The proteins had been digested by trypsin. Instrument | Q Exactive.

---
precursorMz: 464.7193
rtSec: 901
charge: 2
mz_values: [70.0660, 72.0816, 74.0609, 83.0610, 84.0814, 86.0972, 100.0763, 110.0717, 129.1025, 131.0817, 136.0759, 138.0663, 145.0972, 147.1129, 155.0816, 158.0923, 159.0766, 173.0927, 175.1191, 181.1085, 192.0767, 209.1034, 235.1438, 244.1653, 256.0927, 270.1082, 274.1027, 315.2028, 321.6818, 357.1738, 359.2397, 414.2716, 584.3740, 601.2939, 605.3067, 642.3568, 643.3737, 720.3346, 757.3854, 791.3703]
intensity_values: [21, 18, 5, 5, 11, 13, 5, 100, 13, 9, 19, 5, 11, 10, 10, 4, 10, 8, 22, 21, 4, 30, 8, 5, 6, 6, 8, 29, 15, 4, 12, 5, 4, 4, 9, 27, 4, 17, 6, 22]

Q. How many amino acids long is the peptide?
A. The peptide is 8 residues long.

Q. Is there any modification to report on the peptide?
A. The answer is no.

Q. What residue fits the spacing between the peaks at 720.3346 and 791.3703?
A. The gap equals 71.0357 and corresponds to alanine (A), which has a residue mass of 71.0371.

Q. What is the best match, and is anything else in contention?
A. HADMDALR
Confidence: 0.99
Competing matches: n/a

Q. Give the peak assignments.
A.
- immonium L/I, 86.10
- immonium H, 110.07
- y1-NH3, 158.09
- y1, 175.12
- a2, 181.11
- b2, 209.10
- y3, 359.24
- y5, 605.31
- y6, 720.33
- y7, 791.37

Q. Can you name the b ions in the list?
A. b2.